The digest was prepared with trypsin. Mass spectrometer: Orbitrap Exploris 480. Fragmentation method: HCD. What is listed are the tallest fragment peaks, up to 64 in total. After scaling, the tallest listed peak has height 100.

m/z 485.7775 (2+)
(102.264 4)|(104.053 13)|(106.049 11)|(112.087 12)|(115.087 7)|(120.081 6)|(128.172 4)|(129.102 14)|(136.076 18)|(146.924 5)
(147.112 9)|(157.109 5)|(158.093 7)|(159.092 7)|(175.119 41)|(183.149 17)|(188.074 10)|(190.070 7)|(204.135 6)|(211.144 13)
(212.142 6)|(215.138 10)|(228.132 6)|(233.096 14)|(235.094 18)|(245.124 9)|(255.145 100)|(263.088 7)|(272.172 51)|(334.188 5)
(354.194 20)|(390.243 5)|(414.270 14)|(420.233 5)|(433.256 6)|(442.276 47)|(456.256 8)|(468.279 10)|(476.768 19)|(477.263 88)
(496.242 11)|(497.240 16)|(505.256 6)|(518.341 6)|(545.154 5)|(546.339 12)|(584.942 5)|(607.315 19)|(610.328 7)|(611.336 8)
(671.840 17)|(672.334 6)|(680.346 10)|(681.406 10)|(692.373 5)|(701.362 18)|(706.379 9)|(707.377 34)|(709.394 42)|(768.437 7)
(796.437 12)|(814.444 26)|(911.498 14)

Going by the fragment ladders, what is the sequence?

Precursor m/z = 485.7775, charge = 2+, neutral mass = 969.540 Da.

y series, read from the C-terminus, beginning at water plus a proton (19.018):
y1 175.119: +156.101 = R
y? 701.362: +526.243 = an unread stretch
y? 814.444: +113.082 = L/I
Intact peptide (MH+) less the final y ion: 156.10 = R

The b ladder begins at 1.007 (a proton) and is read from the N-terminus:
b? 433.256: +432.249 = an unread stretch
b? 546.339: +113.083 = L/I
b? 796.437: +250.098 = tentatively S + Y, order unknown
Whole peptide (MH+, less water) minus the last b ion: 156.10 = R

Joining the ladders at b 433.256 and y 701.362: 163.06 = Y

Reading, N- to C-terminus: RLYL(250.098 Da)R (unresolved stretches are given as masses). I and L are not distinguished.

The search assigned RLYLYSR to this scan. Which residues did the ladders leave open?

The gap of 250.098 is YS, calculated 250.095.
The peptide's calculated mass is 969.540 Da.

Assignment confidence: 99%
Fragment annotation: 175.119: y1, 701.362: y5, 814.444: y6, 433.256: b3, 546.339: b4, 796.437: b6, 157.109: y1-H2O, 158.093: y1-NH3, 245.124: y2-NH3, 692.373: b5-NH3, 768.437: a6, 476.768: p-H2O²⁺, 477.263: p-NH3²⁺, 112.087: imm. R-NH3, 136.076: imm. Y